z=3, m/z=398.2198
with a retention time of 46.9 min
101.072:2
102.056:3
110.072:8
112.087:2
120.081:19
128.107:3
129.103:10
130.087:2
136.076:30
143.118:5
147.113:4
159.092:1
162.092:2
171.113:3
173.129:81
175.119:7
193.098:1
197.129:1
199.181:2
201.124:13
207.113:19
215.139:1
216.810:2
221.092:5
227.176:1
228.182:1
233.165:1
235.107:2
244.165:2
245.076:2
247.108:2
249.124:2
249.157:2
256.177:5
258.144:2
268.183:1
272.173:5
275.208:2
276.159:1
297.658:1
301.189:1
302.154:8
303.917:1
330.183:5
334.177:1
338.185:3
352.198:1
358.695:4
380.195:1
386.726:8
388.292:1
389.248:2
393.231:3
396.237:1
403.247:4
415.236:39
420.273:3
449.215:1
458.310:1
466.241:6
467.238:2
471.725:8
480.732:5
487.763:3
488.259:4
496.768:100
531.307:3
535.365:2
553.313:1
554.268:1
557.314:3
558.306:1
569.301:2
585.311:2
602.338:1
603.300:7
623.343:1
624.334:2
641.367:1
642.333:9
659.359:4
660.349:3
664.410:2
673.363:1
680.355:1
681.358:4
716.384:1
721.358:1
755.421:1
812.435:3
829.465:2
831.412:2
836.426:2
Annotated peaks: 112.087 = R-NH3 immonium | 136.076 = Y immonium | 143.118 = GL-CO internal | 171.113 = GL internal | 173.129 = a2 | 175.119 = y1 | 193.098 = YG-CO internal | 201.124 = b2 | 221.092 = YG internal | 258.144 = LGS internal | 272.173 = y2 | 330.183 = y6++ | 334.177 = LYG internal | 386.726 = y7++ | 415.236 = y8++ | 487.763 = y9-H2O++ | 488.259 = y9-NH3++ | 496.768 = y9++ | 553.313 = y10++ | 585.311 = y5-NH3 | 602.338 = y5 | 642.333 = y6-NH3 | 659.359 = y6 | 755.421 = y7-NH3 | 812.435 = y8-NH3 | 829.465 = y8
Candidate: SLYGLGSSRPR
ID confidence: 99%
Close rivals: none found
Modifications: none | Calculated mass: 1191.6360 Da | Share of listed intensity explained: 62% | Bond coverage: 8 of 10 | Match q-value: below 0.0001 | Organism: Mus musculus | Order not fixed by the main ion series: S7-R9
Likely co-fragmented peptide: RVFQEFIKK, 3+, precursor 398.90. Ions: 147.113 = y1 | 256.177 = b2 | 275.208 = y2 | 388.292 = y3 | 403.247 = b3 | 531.307 = b4 | 535.365 = y4 | 660.349 = b5

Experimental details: Species of origin: Mus musculus. Recorded for this sample: genotype: wild type; health: healthy. Proteins were cut into peptides with trypsin. The spectra come from Q Exactive HF-X, and fragmentation was by HCD.